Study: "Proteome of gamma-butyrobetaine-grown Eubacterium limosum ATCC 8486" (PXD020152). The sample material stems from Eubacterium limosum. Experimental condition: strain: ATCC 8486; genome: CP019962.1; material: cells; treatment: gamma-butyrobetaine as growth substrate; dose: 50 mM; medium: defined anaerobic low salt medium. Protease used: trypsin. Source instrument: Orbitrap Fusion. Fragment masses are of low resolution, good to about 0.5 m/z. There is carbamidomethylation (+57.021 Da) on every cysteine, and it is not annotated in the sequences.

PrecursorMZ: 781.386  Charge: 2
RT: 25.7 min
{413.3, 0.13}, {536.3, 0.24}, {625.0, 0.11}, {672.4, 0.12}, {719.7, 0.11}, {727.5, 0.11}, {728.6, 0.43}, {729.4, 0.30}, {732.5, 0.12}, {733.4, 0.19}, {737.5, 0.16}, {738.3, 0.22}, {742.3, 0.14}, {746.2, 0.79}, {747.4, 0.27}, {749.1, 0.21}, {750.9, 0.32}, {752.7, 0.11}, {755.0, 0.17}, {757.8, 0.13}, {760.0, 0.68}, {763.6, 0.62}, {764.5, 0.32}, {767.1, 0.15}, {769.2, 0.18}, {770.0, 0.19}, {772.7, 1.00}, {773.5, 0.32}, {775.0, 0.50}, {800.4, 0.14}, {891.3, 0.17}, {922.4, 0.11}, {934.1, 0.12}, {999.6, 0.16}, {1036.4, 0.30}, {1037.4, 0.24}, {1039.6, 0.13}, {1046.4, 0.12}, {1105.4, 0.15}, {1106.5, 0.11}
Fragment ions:
413.3  b4
625.0  y13++
733.4  y7-H2O
772.7  precursor-H2O++
922.4  y9
1036.4  y11
1037.4  y11 13C
Suggested sequence: DVVVIGGGNTAM(ox)DAAR
Match confidence: 90%
Share of listed intensity explained: 21%
Backbone bonds with an ion: 4 of 15
Observed mass: 1560.757 Da
Residues the ladder does not order: D1-V3, G8-R16